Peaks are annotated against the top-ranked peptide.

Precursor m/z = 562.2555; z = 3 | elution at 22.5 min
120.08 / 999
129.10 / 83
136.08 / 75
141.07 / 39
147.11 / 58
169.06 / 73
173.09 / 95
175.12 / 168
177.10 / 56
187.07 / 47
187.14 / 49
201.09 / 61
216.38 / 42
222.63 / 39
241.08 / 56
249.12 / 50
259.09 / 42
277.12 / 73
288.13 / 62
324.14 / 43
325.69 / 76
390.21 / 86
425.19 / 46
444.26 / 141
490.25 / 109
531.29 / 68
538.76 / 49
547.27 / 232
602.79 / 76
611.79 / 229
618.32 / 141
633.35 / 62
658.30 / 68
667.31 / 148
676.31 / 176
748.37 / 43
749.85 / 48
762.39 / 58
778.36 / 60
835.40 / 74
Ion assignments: 175.12: y1, 325.69: y5^2, 390.21: y6^2, 490.25: y8^2, 547.27: y9^2, 611.79: y10^2, 676.31: y11^2, 749.85: y12^2, 778.36: y13^2, 187.07: b2, 633.35: y5-NH3, 762.39: y6-NH3, 538.76: y9-NH3^2, 602.79: y10-H2O^2, 667.31: y11-H2O^2, 169.06: b2-H2O, 173.09: internal AE-CO, 201.09: internal AE, 241.08: internal EE-H2O, 249.12: internal FE-CO, 259.09: internal EE, 277.12: internal FE, 120.08: F immonium, 136.08: Y immonium
Top candidate: EGFEENAEEGYVRR, almost certain, 99%
Modifications: none
Mass error: -2.5 ppm
Share of listed intensity explained: 75%
Bonds covered: 9 of 13
Protein: TonB box domain containing protein (EmuJ_001158400, A0A068YGR0)
Location: 34-47
Taxon: Echinococcus multilocularis

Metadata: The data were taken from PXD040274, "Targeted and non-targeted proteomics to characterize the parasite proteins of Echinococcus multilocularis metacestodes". Sample from Echinococcus multilocularis. Digestion: trypsin. The technique used to fragment the peptides was HCD.